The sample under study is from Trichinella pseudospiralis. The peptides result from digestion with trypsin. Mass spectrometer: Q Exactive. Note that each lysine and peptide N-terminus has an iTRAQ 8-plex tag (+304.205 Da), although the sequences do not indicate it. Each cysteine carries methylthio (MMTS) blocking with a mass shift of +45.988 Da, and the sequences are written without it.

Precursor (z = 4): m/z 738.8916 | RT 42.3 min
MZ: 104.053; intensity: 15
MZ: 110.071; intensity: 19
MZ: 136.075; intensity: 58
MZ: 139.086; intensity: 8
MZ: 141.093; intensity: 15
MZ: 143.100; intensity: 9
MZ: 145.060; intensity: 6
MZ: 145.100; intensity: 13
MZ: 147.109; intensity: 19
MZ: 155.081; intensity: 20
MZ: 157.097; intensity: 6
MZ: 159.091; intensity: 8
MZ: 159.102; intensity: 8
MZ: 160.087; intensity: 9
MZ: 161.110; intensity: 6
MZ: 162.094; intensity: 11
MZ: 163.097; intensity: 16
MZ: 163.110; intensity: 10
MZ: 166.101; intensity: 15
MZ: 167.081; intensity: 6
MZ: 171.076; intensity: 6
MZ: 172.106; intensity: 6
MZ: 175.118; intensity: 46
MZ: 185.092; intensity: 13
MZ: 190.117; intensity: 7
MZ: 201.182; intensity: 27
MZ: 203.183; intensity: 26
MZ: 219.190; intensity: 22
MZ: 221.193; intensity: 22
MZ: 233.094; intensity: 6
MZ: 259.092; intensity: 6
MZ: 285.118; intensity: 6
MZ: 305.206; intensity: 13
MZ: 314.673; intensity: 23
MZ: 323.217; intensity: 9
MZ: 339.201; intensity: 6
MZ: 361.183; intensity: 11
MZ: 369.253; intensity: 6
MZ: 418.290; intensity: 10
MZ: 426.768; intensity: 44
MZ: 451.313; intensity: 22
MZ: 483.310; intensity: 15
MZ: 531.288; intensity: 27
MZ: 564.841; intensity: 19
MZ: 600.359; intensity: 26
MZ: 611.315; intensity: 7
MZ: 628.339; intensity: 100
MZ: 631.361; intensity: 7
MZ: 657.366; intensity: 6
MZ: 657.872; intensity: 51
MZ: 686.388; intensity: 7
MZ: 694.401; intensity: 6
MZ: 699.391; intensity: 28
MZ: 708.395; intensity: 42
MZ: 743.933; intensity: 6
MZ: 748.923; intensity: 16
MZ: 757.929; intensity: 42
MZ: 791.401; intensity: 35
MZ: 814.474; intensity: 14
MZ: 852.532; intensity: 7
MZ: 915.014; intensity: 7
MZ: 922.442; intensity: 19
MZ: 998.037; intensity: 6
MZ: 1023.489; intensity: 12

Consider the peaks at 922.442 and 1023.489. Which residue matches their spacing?
The spacing comes out at 101.047. That corresponds to threonine (T), residue mass 101.048.

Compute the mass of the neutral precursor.
2951.537 Da. Working: subtract the proton mass 1.00728 from the m/z, then multiply by 4.

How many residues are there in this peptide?
Length: 22 residues.

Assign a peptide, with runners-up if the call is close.
KDLYAN(+0.98)TVLSGGTTM(+15.99)FPGIADR, probability 99%

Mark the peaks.
imm. M at 104.053 | imm. Y at 136.075 | int SG at 145.060 | int PG at 155.081 | y1 at 175.118 | y6^2 at 314.673 | int PGIA at 339.201 | y3 at 361.183 | b1^2 at 369.253 | b2^2 at 426.768 | b3^2 at 483.310 | y5 at 531.288 | b4^2 at 564.841 | b5^2 at 600.359 | y6-NH3 at 611.315 | y6 at 628.339 | b6^2 at 657.872 | b7-H2O^2 at 699.391 | b7^2 at 708.395 | b8-H2O^2 at 748.923 | b8^2 at 757.929 | b9^2 at 814.474 | b2 at 852.532 | b12^2 at 915.014 | y8 at 922.442 | y9 at 1023.489

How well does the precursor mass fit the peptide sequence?
The m/z calculates to 738.8954, so the error is -5.1 ppm.

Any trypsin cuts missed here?
1 missed, following K1.

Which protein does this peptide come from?
Actin-2 (T4E_70, A0A0V0XD99), residues 292 to 313.